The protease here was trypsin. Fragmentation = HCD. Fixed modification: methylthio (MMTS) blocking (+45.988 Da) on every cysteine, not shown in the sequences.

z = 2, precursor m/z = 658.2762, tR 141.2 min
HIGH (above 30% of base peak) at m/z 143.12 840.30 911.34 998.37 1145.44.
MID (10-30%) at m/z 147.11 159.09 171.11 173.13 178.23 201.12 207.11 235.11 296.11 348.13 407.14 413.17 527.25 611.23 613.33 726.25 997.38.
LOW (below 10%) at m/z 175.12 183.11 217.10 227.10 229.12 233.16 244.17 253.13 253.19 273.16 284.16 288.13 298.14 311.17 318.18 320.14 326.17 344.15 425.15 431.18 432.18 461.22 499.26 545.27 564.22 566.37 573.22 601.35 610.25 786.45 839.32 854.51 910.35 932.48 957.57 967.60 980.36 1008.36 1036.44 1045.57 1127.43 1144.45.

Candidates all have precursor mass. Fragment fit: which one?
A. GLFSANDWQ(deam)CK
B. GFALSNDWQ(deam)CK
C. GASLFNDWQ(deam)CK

Answer A: GLFSANDWQ(deam)CK. The b and y ion matches total 12 for A, 6 for B and 6 for C.

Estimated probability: 99%
Peak assignments:
998.37  y8
911.34  y7
143.12  a2
1145.44  y9
840.30  y6
171.11  b2
296.11  y2
611.23  y4
207.11  internal FS-CO
235.11  internal FS
159.09  W immonium
726.25  y5
407.14  y3-H2O
147.11  y1
318.18  b3
425.15  y3
217.10  internal FS-H2O
1127.43  y9-H2O
980.36  y8-H2O
573.22  y9++
564.22  y9-H2O++